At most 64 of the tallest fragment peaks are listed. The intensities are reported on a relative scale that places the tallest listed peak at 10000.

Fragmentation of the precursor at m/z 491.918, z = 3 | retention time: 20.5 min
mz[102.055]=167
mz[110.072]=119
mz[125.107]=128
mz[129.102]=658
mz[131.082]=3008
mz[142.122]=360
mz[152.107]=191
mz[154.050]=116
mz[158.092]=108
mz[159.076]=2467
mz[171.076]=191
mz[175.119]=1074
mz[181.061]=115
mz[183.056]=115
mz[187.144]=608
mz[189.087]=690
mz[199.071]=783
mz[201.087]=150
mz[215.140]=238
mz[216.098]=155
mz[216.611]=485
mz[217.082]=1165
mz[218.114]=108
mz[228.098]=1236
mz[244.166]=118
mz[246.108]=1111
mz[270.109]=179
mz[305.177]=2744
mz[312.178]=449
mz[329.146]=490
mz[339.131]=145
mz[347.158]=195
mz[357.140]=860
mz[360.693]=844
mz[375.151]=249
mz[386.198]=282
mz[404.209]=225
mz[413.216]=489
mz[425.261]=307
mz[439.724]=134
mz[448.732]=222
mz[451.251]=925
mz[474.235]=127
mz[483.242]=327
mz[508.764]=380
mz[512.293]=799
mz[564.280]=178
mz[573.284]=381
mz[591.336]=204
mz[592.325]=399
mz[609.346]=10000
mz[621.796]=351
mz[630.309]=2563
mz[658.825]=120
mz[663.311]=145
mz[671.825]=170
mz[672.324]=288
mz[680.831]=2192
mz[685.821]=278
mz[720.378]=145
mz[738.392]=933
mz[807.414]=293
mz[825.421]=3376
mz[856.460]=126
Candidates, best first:
1. LTNEDSQNRQLR: high, 99%
PTMs: none | Molecular formula: C58H100N22O23 | Calculated monoisotopic mass: 1472.7332 Da | Explained intensity: 20% | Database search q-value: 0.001 | Protein match: Filamin A-interacting protein 1-like (Filip1l, Q6P6L0) | Protein positions: 311-322 | Taxon: Mus musculus | Stretches of unproven order: S6-L11
Fragment matches: 102.055 -> Imm-E | 158.092 -> y1-NH3 | 175.119 -> y1 | 187.144 -> a2 | 215.140 -> b2 | 451.251 -> y7++ | 508.764 -> y8++ | 564.280 -> y9-H2O++ | 573.284 -> y9++ | 621.796 -> y10-NH3++ | 630.309 -> y10++ | 671.825 -> y11-H2O++ | 672.324 -> y11-NH3++ | 680.831 -> y11++
Probable second peptide in the scan: SASEPSLHR [z=2] - 159.076 -> b2 | 246.108 -> b3 | 312.178 -> y2 | 375.151 -> b4 | 425.261 -> y3 | 512.293 -> y4 | 609.346 -> y5 | 738.392 -> y6 | 825.421 -> y7

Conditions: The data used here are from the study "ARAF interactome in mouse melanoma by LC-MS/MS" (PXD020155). Organism of origin: Mus musculus. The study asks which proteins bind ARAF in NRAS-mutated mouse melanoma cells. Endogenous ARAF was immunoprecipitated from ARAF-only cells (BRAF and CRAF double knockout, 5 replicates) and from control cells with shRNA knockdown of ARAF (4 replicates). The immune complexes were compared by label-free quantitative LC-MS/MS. Experimental condition: strain: NRAS-mutated mouse melanoma cells; material: cultured melanoma cells; medium: HAM F-12 with 10% fetal bovine serum; extract: anti-ARAF immunoprecipitation, on-bead tryptic digest. The proteins had been digested by trypsin. Note that the data were acquired on Q Exactive HF-X with HCD fragmentation.